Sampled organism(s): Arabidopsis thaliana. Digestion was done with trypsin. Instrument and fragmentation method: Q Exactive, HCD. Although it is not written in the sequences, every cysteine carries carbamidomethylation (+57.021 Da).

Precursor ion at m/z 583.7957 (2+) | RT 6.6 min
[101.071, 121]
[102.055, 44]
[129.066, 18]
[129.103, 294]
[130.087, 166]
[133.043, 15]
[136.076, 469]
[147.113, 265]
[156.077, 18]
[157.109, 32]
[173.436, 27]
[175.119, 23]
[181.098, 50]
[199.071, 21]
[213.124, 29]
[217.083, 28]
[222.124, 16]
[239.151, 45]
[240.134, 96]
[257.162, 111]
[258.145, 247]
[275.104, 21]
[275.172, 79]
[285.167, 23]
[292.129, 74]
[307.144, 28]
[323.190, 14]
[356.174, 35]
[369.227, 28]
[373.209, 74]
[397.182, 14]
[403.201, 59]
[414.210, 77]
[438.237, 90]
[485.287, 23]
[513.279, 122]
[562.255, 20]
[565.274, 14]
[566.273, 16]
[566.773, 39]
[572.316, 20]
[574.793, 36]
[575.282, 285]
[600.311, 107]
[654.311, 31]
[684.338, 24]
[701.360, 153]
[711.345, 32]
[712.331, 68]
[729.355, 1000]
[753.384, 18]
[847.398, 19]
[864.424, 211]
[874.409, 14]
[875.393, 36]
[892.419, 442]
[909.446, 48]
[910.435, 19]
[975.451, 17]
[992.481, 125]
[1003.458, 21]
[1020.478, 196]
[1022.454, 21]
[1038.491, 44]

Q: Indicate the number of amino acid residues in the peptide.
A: Length: 9 residues.

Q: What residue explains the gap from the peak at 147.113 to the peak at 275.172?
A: That is a gap of 128.059, so it matches glutamine (Q) (residue mass 128.059).

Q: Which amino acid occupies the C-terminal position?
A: Lysine, symbol K.

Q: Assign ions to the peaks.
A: 101.071 imm(Q) | 102.055 imm(E) | 129.103 y1-18 | 130.087 y1-17 | 136.076 imm(Y) | 147.113 y1 | 199.071 internal SE-18 | 217.083 internal SE | 257.162 y2-18 | 258.145 y2-17 | 275.172 y2 | 285.167 b2 | 292.129 internal YQ | 356.174 b6-18^2 | 397.182 b3-17 | 414.210 b3 | 438.237 y3 | 485.287 a4 | 513.279 b4 | 572.316 a5 | 574.793 precursor-18^2 | 575.282 precursor-17^2 | 600.311 b5 | 654.311 y5 | 701.360 a6 | 711.345 b6-18 | 712.331 b6-17 | 729.355 b6 | 753.384 y6 | 864.424 a7 | 874.409 b7-18 | 875.393 b7-17 | 892.419 b7 | 992.481 a8 | 1003.458 b8-17 | 1020.478 b8

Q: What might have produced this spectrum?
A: RQEVSEYQK
Estimated confidence: 99%
Runners-up: none

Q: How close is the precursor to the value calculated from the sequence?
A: The deviation from the calculated m/z of 583.7937 is +3.5 ppm.

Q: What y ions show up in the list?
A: y1, y2, y3, y5 and y6.

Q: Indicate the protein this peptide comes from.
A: Pinin/SDK/MemA protein domain-containing protein (At1g15200, A0A654E9Y9), residues 346 to 354 (shared; other genes: 3).